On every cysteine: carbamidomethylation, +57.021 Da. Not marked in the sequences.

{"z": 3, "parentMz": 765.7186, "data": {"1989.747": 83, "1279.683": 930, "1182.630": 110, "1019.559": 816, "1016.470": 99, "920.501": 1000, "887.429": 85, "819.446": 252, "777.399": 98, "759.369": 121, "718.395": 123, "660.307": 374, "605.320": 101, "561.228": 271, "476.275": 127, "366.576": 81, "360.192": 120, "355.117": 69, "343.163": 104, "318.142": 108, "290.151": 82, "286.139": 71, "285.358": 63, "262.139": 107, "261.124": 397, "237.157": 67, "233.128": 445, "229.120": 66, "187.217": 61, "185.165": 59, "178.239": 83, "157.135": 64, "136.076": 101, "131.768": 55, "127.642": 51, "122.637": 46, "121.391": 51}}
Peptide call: W[Dioxidation]VDQVVEGAPYVTTLETLDK
Est. probability: 0.85
Calculated monoisotopic mass: 2294.1318 Da | Cleavages seen: 13 of 19 | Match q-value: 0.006
Fragment matches: immonium Y at 136.076 | int. VE at 229.120 | int. PY-CO at 233.128 | int. PY at 261.124 | y2 at 262.139 | int. VEG at 286.139 | a2 at 290.151 | b2 at 318.142 | int. VDQ at 343.163 | int. PYV at 360.192 | y4 at 476.275 | b4 at 561.228 | y5 at 605.320 | b5 at 660.307 | y6 at 718.395 | b6 at 759.369 | y7 at 819.446 | y8 at 920.501 | b9 at 1016.470 | y9 at 1019.559 | y10 at 1182.630 | y11 at 1279.683

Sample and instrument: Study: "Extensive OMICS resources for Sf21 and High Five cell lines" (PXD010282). Species in the dataset: Spodoptera frugiperda and Trichoplusia ni. Conditions of this sample: strain: High Five; material: cells; extract: tryptic peptides, high pH reversed-phase prefractionated; method: MaxQuant Andromeda peak list, HCD FTMS. Cleaved with trypsin. Note that fragments of known charge are reported as if singly charged.